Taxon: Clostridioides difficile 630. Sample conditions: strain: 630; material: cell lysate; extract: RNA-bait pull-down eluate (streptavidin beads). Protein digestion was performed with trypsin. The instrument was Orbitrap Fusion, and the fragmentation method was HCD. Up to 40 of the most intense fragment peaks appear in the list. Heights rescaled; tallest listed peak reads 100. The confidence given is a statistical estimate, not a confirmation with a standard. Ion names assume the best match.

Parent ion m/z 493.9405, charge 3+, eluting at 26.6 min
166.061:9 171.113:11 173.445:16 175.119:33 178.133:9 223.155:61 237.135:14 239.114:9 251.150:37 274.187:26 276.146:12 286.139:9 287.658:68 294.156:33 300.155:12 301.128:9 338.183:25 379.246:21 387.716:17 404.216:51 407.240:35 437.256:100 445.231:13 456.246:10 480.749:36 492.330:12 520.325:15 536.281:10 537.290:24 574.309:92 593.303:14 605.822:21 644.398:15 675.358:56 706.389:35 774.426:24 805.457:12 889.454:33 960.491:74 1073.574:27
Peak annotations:
- y1+, 175.119
- y2+, 274.187
- y4+, 574.309
- y4++, 287.658
- y5+, 675.358
- y5++, 338.183
- y6+, 774.426
- y6++, 387.716
- y7+, 889.454
- y7++, 445.231
- y8+, 960.491
- y8++, 480.749
- y9+, 1073.574
- y9++, 537.290
- y10++, 605.822
- y10+++, 404.216
- y12+++, 456.246
- b2+, 171.113
- b4+, 407.240
- b5+, 520.325
- b7+, 706.389
- b8+, 805.457
- a4+, 379.246
- a5+, 492.330
- int. HI-CO, 223.155
- int. VH, 237.135
- int. TH, 239.114
- int. HI, 251.150
- int. ADV, 286.139
- int. GVH, 294.156
- int. IAD, 300.155
- int. HY, 301.128
Candidate: LGVHIADVTHYVR
Reliability: 99%
Modifications: none | Calculated mass: 1478.7994 Da | Matched intensity: 84% | From protein: Ribonuclease R (rnr, Q185A2) | Location: 282-294 | Observed mass: 1478.800 Da | Order taken from the database: H10-Y11